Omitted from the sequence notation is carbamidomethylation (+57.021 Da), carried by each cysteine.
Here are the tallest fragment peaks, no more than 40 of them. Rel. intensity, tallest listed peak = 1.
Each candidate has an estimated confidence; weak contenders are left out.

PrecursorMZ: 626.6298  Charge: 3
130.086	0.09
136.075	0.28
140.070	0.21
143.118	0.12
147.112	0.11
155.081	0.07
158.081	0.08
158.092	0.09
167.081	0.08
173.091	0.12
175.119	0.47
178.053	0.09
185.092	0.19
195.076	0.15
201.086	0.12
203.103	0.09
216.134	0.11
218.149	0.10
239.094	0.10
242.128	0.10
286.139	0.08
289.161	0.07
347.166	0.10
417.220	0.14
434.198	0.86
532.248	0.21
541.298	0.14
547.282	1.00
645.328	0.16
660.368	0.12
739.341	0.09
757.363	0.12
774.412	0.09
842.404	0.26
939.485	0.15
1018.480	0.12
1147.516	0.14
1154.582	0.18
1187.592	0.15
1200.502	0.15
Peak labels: 175.119 (y1), 347.166 (y3), 434.198 (y4), 547.282 (y5), 660.368 (y6), 774.412 (y7), 1018.480 (y9), 1147.516 (y10), 739.341 (y13 2+), 158.092 (y1-NH3), 1200.502 (b11-H2O), 203.103 (a2), 216.134 (internal SK), 286.139 (internal GLD)
Sequence: ETGLDSKEDENILSGDR
Assignment confidence: 0.99
PTMs: none; Molecular formula: C75H124N22O34; Mass error: +1.4 ppm; Bonds covered: 9 of 16; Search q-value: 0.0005; Protein match: Myosin phosphatase Rho-interacting protein (Mprip, Q9ERE6); Position in protein: 244-260; Neutral mass: 1876.868 Da; Order not shown by the fragments: E1-L4, D5-K7, D9-E10, G15-D16

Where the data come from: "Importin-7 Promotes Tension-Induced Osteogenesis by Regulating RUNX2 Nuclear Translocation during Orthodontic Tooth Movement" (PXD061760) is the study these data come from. This sample is of Rattus norvegicus origin. The sample: material: bone marrow mesenchymal stem cells (lysate); pull-down: anti-IPO7 antibody; extract: immunoprecipitate. Proteolysis was carried out with trypsin. For these measurements the instrument was Q Exactive. These are deconvoluted peaks, so an ion of higher charge, the precursor included, can appear at its 1+ m/z.